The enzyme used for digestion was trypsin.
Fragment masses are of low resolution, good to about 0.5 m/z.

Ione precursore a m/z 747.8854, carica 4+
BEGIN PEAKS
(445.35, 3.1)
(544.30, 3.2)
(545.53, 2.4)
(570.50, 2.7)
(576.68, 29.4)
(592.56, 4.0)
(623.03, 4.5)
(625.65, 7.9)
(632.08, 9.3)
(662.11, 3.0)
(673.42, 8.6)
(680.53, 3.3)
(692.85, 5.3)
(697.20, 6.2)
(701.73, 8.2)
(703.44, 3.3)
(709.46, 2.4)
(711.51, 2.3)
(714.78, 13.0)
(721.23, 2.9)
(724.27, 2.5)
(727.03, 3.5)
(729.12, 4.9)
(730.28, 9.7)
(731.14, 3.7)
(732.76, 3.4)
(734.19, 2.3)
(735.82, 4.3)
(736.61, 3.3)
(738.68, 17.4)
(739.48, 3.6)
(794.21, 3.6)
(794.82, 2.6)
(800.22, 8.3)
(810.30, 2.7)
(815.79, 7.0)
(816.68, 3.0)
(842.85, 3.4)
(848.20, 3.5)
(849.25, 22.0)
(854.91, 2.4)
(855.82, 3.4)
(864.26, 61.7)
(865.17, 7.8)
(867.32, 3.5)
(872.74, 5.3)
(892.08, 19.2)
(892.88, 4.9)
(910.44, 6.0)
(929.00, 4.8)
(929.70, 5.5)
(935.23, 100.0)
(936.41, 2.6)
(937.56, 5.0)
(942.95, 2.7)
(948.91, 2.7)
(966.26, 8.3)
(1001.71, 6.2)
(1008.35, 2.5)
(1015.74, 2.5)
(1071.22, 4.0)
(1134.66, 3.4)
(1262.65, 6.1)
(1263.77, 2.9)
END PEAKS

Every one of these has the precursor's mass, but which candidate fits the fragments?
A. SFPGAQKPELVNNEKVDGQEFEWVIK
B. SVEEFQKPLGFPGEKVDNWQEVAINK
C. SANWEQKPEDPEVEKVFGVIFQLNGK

SVEEFQKPLGFPGEKVDNWQEVAINK, labeled B.

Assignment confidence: 99%
Ions assigned:
ion	m/z
y5	544.30
y15^3+	576.68
b11^2+	632.08
y6	673.42
y19^3+	714.78
b19^3+	730.28
y21^3+	800.22
y22^3+ or b22^3+	849.25
y15^2+	864.26
y23^3+	892.08
y24^3+	935.23
y16^2+	937.56
y17^2+	966.26
y19^2+	1071.22
b11	1262.65
b11 M+1	1263.77